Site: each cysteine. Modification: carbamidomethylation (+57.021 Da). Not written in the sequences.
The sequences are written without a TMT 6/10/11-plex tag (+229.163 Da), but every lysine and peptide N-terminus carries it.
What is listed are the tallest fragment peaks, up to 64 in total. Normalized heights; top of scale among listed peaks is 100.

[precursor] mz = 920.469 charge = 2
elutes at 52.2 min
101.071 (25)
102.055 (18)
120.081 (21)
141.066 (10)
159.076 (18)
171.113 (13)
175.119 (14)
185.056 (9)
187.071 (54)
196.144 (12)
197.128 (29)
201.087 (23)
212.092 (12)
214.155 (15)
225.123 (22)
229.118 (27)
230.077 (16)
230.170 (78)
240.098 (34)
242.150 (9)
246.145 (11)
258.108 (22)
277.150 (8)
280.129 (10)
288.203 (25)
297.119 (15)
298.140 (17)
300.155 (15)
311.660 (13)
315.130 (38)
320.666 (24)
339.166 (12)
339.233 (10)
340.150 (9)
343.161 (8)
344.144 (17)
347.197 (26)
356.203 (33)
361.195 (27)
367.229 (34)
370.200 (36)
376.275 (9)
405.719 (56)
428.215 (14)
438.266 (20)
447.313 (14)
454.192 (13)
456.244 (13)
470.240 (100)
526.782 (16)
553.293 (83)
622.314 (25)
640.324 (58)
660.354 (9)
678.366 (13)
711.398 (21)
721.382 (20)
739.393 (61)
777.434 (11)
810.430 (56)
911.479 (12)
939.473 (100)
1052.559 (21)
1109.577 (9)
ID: HADSVAELGEQIDNL - 99%
Elemental formula: C75[13C]4H127N20[15N]O29; Calculated monoisotopic mass: 1838.9213 Da; Matched intensity: 70%; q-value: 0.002; Neutral mass: 1838.923 Da; Specificity: one end was not made by the enzyme; Order taken from the database: E10-D13, N14-L15
Matched peaks: immonium Q at 101.071; immonium E at 102.055; AD-CO internal at 159.076; VA internal at 171.113; AD internal at 187.071; AE internal at 201.087; QI-CO internal at 214.155; y2-NH3 at 229.118; DN internal at 230.077; cleaved tag at 230.170; EQ-H2O internal at 240.098; QI internal at 242.150; y2 at 246.145; EQ internal at 258.108; GEQ-H2O internal at 297.119; VAE internal at 300.155; GEQ internal at 315.130; a1 at 339.233; y3-H2O at 343.161; y3-NH3 at 344.144; b1 at 367.229; LGEQ internal at 428.215; b2 at 438.266; y4-H2O at 456.244; b7²⁺ at 470.240; b8²⁺ at 526.782; b3 at 553.293; b4-H2O at 622.314; b4 at 640.324; a5 at 711.398; b5-H2O at 721.382; b5 at 739.393; b6 at 810.430; a7 at 911.479; b7 at 939.473; b8 at 1052.559; b9 at 1109.577

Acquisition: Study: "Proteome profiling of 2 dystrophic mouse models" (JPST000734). The sample comes from Mus musculus. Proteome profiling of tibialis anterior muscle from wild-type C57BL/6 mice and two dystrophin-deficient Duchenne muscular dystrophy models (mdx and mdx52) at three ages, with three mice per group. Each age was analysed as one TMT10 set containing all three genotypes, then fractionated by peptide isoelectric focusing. Conditions of this sample: strain: C57BL/6 background; material: tibialis anterior muscle; health: mixed: healthy and Duchenne muscular dystrophy models; time: 16 weeks of age; multiplexed genotypes: wild type, mdx, mdx52 (3 mice each); fraction: IEF fraction 12. Enzyme: trypsin. Note that the data were acquired on Q Exactive with HCD fragmentation.